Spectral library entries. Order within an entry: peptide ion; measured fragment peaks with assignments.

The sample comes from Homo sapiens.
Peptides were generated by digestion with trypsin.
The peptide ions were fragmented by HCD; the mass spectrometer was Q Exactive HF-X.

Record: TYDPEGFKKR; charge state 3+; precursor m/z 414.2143
1) 86.10 4
2) 101.07 4
3) 110.07 2
4) 112.09 2 [imm R-NH3]
5) 129.10 5
6) 136.08 30 [imm Y]
7) 158.09 2 [y1-NH3]
8) 173.13 4
9) 175.12 12 [y1]
10) 185.09 2
11) 193.10 2
12) 199.11 2
13) 213.09 2
14) 227.10 3
15) 237.12 26 [a2]
16) 251.10 2
17) 265.12 2 [b2]
18) 279.10 2
19) 299.14 9
20) 318.20 2 [y5^2]
21) 344.98 3
22) 368.69 19
23) 373.22 3
24) 373.69 7
25) 382.20 100
26) 405.20 2
27) 405.69 3
28) 431.25 33 [y7^2]
29) 484.26 2
30) 488.76 10 [y8^2]
31) 501.28 11
32) 524.26 4
33) 570.30 2 [y9^2]
34) 589.29 2
35) 627.34 2
36) 635.40 8 [y5]
37) 664.34 5
38) 700.40 2
39) 764.44 4 [y6]
40) 861.50 2 [y7]
Conf.: 0.99